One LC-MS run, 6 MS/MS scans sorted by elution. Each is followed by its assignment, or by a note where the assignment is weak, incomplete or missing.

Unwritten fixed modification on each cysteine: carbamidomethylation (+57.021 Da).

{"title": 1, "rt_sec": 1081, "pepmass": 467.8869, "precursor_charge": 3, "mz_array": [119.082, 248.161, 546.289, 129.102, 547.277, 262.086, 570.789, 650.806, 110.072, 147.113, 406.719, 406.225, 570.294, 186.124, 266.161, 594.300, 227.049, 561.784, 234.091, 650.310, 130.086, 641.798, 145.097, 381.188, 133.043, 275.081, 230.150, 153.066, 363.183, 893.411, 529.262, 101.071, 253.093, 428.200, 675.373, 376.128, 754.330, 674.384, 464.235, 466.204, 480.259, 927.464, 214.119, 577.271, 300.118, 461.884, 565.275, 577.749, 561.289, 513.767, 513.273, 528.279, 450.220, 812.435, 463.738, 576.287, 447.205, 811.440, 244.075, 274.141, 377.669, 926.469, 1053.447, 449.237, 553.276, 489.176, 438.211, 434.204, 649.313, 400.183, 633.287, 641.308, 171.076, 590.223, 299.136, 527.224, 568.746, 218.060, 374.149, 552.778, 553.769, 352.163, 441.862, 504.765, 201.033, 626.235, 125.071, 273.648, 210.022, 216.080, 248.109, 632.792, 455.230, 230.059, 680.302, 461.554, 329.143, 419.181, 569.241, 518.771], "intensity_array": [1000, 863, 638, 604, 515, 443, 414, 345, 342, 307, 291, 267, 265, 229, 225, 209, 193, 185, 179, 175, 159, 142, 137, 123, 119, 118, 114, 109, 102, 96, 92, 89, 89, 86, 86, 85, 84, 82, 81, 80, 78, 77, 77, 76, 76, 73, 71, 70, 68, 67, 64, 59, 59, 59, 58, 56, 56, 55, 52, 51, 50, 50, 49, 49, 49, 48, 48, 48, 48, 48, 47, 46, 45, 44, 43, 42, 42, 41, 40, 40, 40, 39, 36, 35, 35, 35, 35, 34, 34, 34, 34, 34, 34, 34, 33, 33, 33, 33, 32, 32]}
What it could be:
- TCNVDHKPSN[Deamidated]TK, probability 0.50
- TCNVDHKPSNTK isolated at M+1, probability 0.25
- TCN[Deamidated]VDHKPSNTK, probability 0.20
Annotation, assuming the first: 147.113 (y1+), 248.161 (y2+), 363.183 (y3+), 450.220 (y4+), 547.277 (y5+), 274.141 (y5++), 675.373 (y6+), 812.435 (y7+), 406.719 (y7++), 927.464 (y8+), 464.235 (y8++), 513.767 (y9++), 570.789 (y10++), 650.806 (y11++), 434.204 (y11+++), 262.086 (b2+), 376.128 (b3+), 590.223 (b5+), 428.200 (b7++), 577.749 (b10++), 129.102 (y1-H2O+), 130.086 (y1-NH3+), 230.150 (y2-H2O+), 529.262 (y5-H2O+), 455.230 (y8-H2O++), 504.765 (y9-H2O++), 561.784 (y10-H2O++), 641.798 (y11-H2O++), 244.075 (b2-H2O+), 419.181 (b7-H2O++), 568.746 (b10-H2O++), 569.241 (b10-NH3++), 234.091 (a2+), 461.884 (precursor-H2O+++), 186.124 (internal-NV-CO), 214.119 (internal-NV), 253.093 (internal-DH), 266.161 (internal-HK), 275.081 (internal-CN), 300.118 (internal-PSN[Deamidated]), 352.163 (internal-VDH), 374.149 (internal-CNV), 381.188 (internal-DHK), 466.204 (internal-NVDH), 480.259 (internal-VDHK), 489.176 (internal-CNVD), 110.072 (Imm-H), 133.043 (Imm-C(cam))

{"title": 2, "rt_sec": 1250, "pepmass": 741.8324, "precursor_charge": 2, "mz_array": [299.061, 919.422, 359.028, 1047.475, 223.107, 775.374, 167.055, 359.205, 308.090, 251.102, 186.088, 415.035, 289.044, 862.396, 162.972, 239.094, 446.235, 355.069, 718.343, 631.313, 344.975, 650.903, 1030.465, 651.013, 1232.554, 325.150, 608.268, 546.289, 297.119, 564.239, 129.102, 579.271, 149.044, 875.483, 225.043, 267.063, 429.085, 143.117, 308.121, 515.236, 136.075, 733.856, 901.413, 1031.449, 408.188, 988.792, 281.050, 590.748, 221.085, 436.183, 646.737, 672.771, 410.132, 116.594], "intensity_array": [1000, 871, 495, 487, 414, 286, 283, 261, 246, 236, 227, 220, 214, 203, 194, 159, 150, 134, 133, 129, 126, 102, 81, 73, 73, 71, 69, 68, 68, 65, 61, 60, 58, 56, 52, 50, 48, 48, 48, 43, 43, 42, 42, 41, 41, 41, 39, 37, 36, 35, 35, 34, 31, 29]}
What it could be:
- SYGQQGSGSGQSPSR, probability 0.99
Chemical formula: C58H91N21O25
Species: Homo sapiens
Annotation: 359.205 (y3+), 446.235 (y4+), 631.313 (y6+), 718.343 (y7+), 775.374 (y8+), 862.396 (y9+), 919.422 (y10+), 1047.475 (y11+), 1232.554 (y13+), 251.102 (b2+), 308.121 (b3+), 436.183 (b4+), 564.239 (b5+), 901.413 (y10-H2O+), 1030.465 (y11-NH3+), 515.236 (y11-H2O++), 579.271 (y12-H2O++), 608.268 (y13-NH3++), 223.107 (a2+), 408.188 (a4+), 186.088 (internal-GQ), 136.075 (Imm-Y)

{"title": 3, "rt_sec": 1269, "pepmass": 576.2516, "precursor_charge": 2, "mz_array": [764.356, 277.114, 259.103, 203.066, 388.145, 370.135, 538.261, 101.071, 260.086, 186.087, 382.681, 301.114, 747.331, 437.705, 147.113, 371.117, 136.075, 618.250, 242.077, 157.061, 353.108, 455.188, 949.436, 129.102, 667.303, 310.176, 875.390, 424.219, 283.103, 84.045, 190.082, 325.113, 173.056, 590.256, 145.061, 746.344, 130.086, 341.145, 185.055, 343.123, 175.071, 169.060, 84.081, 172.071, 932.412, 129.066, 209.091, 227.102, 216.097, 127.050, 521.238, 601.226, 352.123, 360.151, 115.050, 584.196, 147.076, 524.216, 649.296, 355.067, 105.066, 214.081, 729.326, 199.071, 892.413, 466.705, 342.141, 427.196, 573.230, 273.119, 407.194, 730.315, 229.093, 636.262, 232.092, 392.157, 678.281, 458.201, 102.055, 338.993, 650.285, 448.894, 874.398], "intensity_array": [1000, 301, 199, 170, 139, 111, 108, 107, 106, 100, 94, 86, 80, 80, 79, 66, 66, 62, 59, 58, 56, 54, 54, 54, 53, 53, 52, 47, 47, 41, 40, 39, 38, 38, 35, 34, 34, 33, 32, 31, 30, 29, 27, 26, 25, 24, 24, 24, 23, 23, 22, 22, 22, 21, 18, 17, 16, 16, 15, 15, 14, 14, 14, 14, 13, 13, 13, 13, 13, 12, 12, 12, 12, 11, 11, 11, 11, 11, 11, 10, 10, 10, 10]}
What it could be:
- SN[Deamidated]GQPENNYK, probability 0.99
Chemical formula: C47H70N14O20
Annotation: 147.113 (y1+), 310.176 (y2+), 424.219 (y3+), 538.261 (y4+), 667.303 (y5+), 764.356 (y6+), 382.681 (y6++), 892.413 (y7+), 949.436 (y8+), 203.066 (b2+), 260.086 (b3+), 388.145 (b4+), 129.102 (y1-H2O+), 130.086 (y1-NH3+), 407.194 (y3-NH3+), 521.238 (y4-NH3+), 649.296 (y5-H2O+), 746.344 (y6-H2O+), 747.331 (y6-NH3+), 874.398 (y7-H2O+), 875.390 (y7-NH3+), 437.705 (y7-H2O++), 932.412 (y8-NH3+), 466.705 (y8-NH3++), 185.055 (b2-H2O+), 242.077 (b3-H2O+), 370.135 (b4-H2O+), 371.117 (b4-NH3+), 175.071 (a2+), 232.092 (a3+), 360.151 (a4+), 145.061 (internal-N[Deamidated]G-CO), 173.056 (internal-N[Deamidated]G), 186.087 (internal-GQ), 209.091 (internal-PE-H2O), 227.102 (internal-PE), 229.093 (internal-NN), 301.114 (internal-N[Deamidated]GQ), 341.145 (internal-PEN), 392.157 (internal-NNY), 455.188 (internal-PENN), 618.250 (internal-PENNY), 84.045 (Imm-E-H2O), 84.081 (Imm-K-NH3), 101.071 (Imm-Q), 102.055 (Imm-E), 136.075 (Imm-Y)

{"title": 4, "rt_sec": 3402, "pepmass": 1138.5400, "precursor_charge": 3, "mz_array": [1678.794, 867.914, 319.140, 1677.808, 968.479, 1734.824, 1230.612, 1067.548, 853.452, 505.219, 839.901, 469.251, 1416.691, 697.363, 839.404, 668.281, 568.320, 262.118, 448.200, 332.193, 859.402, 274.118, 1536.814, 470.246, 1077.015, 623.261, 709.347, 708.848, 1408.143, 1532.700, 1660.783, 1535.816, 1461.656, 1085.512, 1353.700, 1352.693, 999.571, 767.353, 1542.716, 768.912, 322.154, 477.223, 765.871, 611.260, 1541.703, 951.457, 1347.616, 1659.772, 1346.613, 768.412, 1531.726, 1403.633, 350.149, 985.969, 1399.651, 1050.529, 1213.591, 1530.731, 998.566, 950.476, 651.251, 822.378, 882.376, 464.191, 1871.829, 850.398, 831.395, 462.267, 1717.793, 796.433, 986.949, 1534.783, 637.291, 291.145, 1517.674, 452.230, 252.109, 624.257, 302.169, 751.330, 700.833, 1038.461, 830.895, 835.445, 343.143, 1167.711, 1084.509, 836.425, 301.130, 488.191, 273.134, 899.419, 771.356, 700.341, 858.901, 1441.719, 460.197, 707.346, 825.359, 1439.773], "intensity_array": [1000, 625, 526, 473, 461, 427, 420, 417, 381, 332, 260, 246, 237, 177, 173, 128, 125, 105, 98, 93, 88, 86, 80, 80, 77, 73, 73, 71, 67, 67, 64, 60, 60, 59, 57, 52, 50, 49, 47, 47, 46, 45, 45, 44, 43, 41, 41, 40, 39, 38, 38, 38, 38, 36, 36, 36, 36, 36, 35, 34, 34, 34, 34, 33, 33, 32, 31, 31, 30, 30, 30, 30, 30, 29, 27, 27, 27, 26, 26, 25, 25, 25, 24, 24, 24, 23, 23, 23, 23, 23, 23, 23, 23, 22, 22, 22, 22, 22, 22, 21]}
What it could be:
- [Acetyl]-TCVVVDVSHEDPEVQFNWYVDGVEVHNAK, probability 0.90
Chemical formula: C151H221N39O50S
Species: Homo sapiens
Annotation: 332.193 (y3+), 469.251 (y4+), 568.320 (y5+), 697.363 (y6+), 796.433 (y7+), 853.452 (y8+), 968.479 (y9+), 1067.548 (y10+), 1230.612 (y11+), 1416.691 (y12+), 708.848 (y12++), 1530.731 (y13+), 765.871 (y13++), 1677.808 (y14+), 839.404 (y14++), 1541.703 (b26++), 452.230 (y4-NH3+), 835.445 (y8-H2O+), 836.425 (y8-NH3+), 950.476 (y9-H2O+), 951.457 (y9-NH3+), 1050.529 (y10-NH3+), 1213.591 (y11-NH3+), 700.341 (y12-NH3++), 1660.783 (y14-NH3+), 830.895 (y14-NH3++), 1532.700 (b26-H2O++), 448.200 (internal-FNW), 464.191 (internal-NWY), 611.260 (internal-FNWY), 709.347 (y12++ 13C), 831.395 (y14-NH3++ 13C), 839.901 (y14++ 13C), 1531.726 (y13+ 13C)

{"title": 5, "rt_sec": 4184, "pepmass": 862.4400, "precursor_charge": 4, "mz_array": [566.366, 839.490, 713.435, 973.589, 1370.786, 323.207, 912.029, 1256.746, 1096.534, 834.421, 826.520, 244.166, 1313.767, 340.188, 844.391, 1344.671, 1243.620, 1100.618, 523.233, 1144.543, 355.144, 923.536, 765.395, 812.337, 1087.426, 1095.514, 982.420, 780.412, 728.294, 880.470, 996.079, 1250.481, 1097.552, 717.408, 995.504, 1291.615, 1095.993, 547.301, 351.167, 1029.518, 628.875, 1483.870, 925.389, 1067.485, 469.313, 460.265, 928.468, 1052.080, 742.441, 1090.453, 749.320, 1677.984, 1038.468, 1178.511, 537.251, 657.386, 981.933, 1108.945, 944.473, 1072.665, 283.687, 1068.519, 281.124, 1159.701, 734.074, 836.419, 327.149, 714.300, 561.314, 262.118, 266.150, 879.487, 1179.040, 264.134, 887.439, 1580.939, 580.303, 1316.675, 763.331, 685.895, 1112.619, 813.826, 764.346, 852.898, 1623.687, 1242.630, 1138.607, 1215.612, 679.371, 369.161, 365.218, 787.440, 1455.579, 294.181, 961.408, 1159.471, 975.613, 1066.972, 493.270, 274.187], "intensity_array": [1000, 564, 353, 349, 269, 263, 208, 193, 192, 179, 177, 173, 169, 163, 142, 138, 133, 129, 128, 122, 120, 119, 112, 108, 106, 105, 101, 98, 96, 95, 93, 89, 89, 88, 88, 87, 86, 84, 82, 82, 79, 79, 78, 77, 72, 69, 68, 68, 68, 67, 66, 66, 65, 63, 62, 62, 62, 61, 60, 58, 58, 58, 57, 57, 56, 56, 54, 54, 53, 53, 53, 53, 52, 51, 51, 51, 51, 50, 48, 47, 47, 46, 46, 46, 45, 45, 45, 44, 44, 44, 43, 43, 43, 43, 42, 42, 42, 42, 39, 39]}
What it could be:
- KSCDTPPPCPRCPAPELLGGPSVFLFPPKPK, probability 0.90
Chemical formula: C156H244N40O42S3
Species: Homo sapiens
Annotation: 244.166 (y2+), 469.313 (y4+), 566.366 (y5+), 283.687 (y5++), 713.435 (y6+), 826.520 (y7+), 973.589 (y8+), 1072.665 (y9+), 1159.701 (y10+), 1256.746 (y11+), 628.875 (y11++), 1313.767 (y12+), 657.386 (y12++), 1370.786 (y13+), 685.895 (y13++), 1483.870 (y14+), 742.441 (y14++), 912.029 (y17++), 996.079 (y19++), 1067.485 (b19++), 1144.543 (b21++), 1068.519 (b29+++), 1179.040 (b22-H2O++), 266.150 (internal-PAP), 323.207 (internal-PPK), 340.188 (internal-PEL), 355.144 (internal-PPC)

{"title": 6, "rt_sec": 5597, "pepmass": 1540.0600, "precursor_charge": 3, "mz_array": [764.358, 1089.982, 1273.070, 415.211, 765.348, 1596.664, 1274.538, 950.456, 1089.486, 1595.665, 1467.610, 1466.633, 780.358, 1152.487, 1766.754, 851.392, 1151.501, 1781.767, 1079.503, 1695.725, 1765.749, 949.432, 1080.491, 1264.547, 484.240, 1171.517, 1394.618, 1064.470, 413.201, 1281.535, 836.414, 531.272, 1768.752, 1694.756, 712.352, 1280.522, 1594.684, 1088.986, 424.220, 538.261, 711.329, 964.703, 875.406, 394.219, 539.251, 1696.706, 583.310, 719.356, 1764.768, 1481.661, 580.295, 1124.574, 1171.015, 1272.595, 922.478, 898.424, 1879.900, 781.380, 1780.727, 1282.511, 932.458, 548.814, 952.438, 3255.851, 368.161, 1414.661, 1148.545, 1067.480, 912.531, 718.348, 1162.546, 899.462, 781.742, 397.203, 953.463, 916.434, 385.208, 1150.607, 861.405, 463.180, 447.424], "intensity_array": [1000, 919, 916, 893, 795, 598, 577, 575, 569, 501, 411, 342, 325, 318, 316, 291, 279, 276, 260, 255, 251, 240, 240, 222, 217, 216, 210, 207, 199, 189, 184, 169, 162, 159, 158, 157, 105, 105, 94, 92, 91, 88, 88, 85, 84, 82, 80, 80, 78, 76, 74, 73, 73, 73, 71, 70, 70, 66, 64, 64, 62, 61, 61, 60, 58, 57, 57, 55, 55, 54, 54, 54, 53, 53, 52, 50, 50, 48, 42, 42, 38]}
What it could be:
- PSQEEMTKNQVSLTCLVKGFYPSDIAVEWESN[Deamidated]GQPENNYK, probability 0.90
Chemical formula: C201H305N51O70S2
Species: Homo sapiens
Annotation: 424.220 (y3+), 538.261 (y4+), 764.358 (y6+), 949.432 (y8+), 1064.470 (y9+), 1151.501 (y10+), 1280.522 (y11+), 1466.633 (y12+), 1595.665 (y13+), 1694.756 (y14+), 1765.749 (y15+), 1089.486 (y19++), 1171.015 (y20++), 1273.070 (y22++), 1272.595 (b11+), 875.406 (y7-NH3+), 1080.491 (y19-H2O++), 1264.547 (y22-NH3++), 368.161 (internal-GFY), 413.201 (internal-PSDI), 463.180 (internal-YPSD), 484.240 (internal-PSDIA), 583.310 (internal-PSDIAV), 1089.982 (y19++ 13C), 1281.535 (y11+ 13C), 1596.664 (y13+ 13C), 1766.754 (y15+ 13C)

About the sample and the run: This sample is of Homo sapiens origin. The sample: material: serum antibodies; clinical group: pemphigus; extract: desmoglein affinity column unbound fraction; method: LC-MS/MS, Q Exactive Plus. Tandem mass spectra were obtained by HCD.